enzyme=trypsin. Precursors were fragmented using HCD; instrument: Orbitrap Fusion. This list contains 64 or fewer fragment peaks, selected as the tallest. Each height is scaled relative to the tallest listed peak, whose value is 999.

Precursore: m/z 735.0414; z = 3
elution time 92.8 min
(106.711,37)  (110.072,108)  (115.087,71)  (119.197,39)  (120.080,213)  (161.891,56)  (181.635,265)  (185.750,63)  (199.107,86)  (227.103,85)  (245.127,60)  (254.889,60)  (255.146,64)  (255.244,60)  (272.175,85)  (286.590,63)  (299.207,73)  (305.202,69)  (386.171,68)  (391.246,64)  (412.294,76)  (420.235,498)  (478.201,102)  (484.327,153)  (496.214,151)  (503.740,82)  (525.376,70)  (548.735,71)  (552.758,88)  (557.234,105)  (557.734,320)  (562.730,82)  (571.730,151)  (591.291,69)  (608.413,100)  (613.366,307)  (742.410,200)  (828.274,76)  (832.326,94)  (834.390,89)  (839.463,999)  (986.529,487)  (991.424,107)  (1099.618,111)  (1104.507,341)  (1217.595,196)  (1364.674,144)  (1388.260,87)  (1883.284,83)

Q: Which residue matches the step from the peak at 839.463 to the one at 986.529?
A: The gap is 147.066, which matches phenylalanine (F), residue mass 147.068.

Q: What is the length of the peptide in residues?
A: A total of 19 residues.

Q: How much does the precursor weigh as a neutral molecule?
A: 2202.102 Da = 3 × (m/z − 1.00728).

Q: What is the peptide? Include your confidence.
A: AAQDQPHENLIFPEEVLPR 0.99

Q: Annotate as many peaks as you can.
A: 110.072 -> H immonium, 115.087 -> a(2), 120.080 -> F immonium, 199.107 -> internal PE-28, 227.103 -> internal PE, 245.127 -> internal FP, 255.146 -> y(2)-17, 272.175 -> y(2), 386.171 -> b(4), 420.235 -> y(7)^2, 484.327 -> y(4), 496.214 -> b(9)^2, 552.758 -> b(10)^2, 591.291 -> internal PHENL, 613.366 -> y(5), 742.410 -> y(6), 839.463 -> y(7), 986.529 -> y(8), 991.424 -> b(9), 1099.618 -> y(9), 1104.507 -> b(10), 1217.595 -> b(11), 1364.674 -> b(12)

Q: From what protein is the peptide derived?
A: Photosystem II D2 protein (psbD, P56761), residues 331 to 349.